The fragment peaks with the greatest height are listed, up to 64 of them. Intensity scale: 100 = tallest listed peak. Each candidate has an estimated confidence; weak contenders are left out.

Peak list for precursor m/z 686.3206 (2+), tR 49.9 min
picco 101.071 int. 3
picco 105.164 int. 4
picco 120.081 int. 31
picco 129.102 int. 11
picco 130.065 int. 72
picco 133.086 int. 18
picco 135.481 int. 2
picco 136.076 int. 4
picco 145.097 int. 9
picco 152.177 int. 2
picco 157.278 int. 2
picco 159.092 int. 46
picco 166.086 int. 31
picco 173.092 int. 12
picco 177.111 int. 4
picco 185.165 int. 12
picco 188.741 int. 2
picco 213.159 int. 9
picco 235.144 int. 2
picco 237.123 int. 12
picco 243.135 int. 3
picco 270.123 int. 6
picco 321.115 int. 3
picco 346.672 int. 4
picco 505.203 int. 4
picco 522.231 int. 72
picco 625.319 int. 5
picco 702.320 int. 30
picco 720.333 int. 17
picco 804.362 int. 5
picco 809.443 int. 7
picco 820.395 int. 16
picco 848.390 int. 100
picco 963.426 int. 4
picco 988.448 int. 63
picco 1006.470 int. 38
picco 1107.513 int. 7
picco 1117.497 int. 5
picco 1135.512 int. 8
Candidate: RYSDPTQWTAF
P(correct): 0.99
Chemical formula: C63H86N16O19
Calculated mass: 1370.6255 Da
Share of listed intensity explained: 58%
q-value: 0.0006
Residues whose order the peaks leave open: R1-D4, P5-T6, W8-T9
What each peak is: 166.086 y1+ | 237.123 y2+ | 522.231 b4+ | 720.333 b6+ | 848.390 b7+ | 1135.512 b9+ | 505.203 b4-NH3+ | 702.320 b6-H2O+ | 1117.497 b9-H2O+ | 820.395 a7+ | 145.097 int TA-CO | 173.092 int TA | 101.071 immonium Q | 120.081 immonium F | 136.076 immonium Y | 159.092 immonium W

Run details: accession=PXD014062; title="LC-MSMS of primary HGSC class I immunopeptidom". This sample is of Homo sapiens origin. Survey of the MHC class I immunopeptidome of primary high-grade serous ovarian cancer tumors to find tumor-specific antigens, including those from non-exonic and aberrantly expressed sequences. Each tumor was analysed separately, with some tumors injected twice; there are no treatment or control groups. Recorded for this sample: material: ovarian tumor tissue; clinical group: high-grade serous ovarian carcinoma; extract: MHC class I immunoprecipitated peptides (W6/32). Protease: none. Analysis was carried out on Q Exactive HF.